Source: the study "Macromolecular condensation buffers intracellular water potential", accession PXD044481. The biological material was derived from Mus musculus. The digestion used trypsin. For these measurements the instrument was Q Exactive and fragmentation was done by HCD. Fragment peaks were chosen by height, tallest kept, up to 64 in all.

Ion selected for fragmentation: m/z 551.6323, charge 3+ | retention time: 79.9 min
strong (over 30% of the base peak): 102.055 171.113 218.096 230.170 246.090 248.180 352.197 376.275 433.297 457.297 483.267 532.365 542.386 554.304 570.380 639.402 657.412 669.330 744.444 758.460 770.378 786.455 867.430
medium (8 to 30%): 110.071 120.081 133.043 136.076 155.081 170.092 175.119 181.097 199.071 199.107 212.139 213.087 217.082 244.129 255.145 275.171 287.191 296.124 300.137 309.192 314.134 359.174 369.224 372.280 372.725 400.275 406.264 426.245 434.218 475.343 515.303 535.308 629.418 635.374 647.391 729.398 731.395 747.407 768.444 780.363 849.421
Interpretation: [TMT6plex]-GLGLSEPTDAGGPPR
Confidence in the match: confident, 99%
Also possible: none
Modified residues: a TMT 6/10/11-plex tag on the N-terminus
Chemical formula: C68[13C]4H118N19[15N]O24
Monoisotopic mass: 1651.8732 Da
Share of listed intensity explained: 66%
Organism: Mus musculus
Observed mass: 1651.875 Da
Fragment annotation:
y1 +R: 175.12
y3 +PP: 369.22
y4 +G: 426.25
y5 +G: 483.27
y6 +A: 554.30
y7 +D: 669.33
y8 +T: 770.38
y9 +P: 867.43
y9^2: 434.22
b1 +[TMT6plex]-G: 287.19
b2 +L: 400.28
b3 +G: 457.30
b4 +L: 570.38
b5 +S: 657.41
b6 +E: 786.46
y2-NH3: 255.15
y3-NH3: 352.20
y9-H2O: 849.42
b5-H2O: 639.40
b6-H2O: 768.44
a2: 372.28
a4: 542.39
a5: 629.42
a6: 758.46
int. GP: 155.08
int. LG: 171.11
int. PT-H2O: 181.10
int. SE-H2O: 199.07
int. PT: 199.11
int. SE: 217.08
int. SEP-H2O: 296.12
int. SEP: 314.13
E immonium: 102.06
cleaved tag: 230.17